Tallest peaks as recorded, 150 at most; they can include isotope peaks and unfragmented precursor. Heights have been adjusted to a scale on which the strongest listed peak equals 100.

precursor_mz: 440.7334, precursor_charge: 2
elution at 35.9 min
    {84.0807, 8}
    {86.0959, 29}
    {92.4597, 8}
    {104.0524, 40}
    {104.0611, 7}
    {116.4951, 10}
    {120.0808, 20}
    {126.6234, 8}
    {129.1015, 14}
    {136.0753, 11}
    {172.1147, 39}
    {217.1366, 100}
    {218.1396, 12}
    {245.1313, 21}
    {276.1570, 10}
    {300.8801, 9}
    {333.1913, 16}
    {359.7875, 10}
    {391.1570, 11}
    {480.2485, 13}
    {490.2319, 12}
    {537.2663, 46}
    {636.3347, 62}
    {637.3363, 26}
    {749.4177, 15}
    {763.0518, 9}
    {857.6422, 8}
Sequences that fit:
* MLVGGFEK: 99%
PTMs: none; Formula: C40H65N9O11S; Theoretical neutral mass: 879.4524 Da; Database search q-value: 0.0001; Residues the ladder does not order: G5-F6, E7-K8
Annotated peaks:
* 84.0807 = immonium K-NH3
* 86.0959 = immonium L/I
* 104.0524 = immonium M
* 120.0808 = immonium F
* 129.1015 = y1-H2O
* 217.1366 = a2
* 218.1396 = a2 M+1
* 245.1313 = b2
* 276.1570 = y2
* 480.2485 = y4
* 537.2663 = y5
* 636.3347 = y6
* 637.3363 = y6 M+1
* 749.4177 = y7

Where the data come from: Organism of origin: Arabidopsis thaliana. Sample conditions: material: seedlings; time: 1 week old; genotype: wild type; treatment: GFP-Trap pull-down; extract: GFP-Trap immunoprecipitate, on-bead digest. Proteolysis: trypsin. Mass spectrometer: Orbitrap Eclipse. Fragmentation method: HCD.